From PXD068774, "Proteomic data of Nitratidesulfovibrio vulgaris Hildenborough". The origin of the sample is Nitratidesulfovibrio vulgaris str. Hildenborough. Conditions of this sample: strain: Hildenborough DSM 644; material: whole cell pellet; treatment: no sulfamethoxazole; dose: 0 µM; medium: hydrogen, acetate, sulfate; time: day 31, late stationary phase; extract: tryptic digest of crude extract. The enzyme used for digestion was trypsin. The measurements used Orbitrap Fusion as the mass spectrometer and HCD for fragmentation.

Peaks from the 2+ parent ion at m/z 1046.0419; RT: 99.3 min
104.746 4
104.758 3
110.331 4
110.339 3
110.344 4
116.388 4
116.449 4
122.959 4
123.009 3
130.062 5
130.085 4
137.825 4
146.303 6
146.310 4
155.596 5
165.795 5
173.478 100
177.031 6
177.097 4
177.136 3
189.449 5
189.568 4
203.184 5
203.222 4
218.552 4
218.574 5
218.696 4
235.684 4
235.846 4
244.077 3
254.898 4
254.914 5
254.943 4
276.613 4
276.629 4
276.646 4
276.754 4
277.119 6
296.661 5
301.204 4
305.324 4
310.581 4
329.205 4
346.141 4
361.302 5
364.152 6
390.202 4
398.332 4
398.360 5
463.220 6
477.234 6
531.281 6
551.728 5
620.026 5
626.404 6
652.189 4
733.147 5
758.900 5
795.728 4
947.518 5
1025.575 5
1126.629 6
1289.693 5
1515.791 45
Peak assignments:
b4+	463.220
y6+	626.404
y10+	1025.575
y11+	1126.629
y12+	1289.693
y14+	1515.791
Hits: {"VSFELPEYTANVDALGPLR": "high"}
Modified residues: none | Chemical formula: C95H147N23O30 | Precursor error: +0.4 ppm | Bonds covered: 6 of 18 | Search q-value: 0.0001 | Source protein: GDP-mannose 4,6-dehydratase (gmd, Q72EX0) | Protein positions: 93-111 | Protein's organism: Nitratidesulfovibrio vulgaris | Precursor neutral mass: 2090.069 Da | Order taken from the database: V1-E4, P6-E7, A10-D13, A14-R19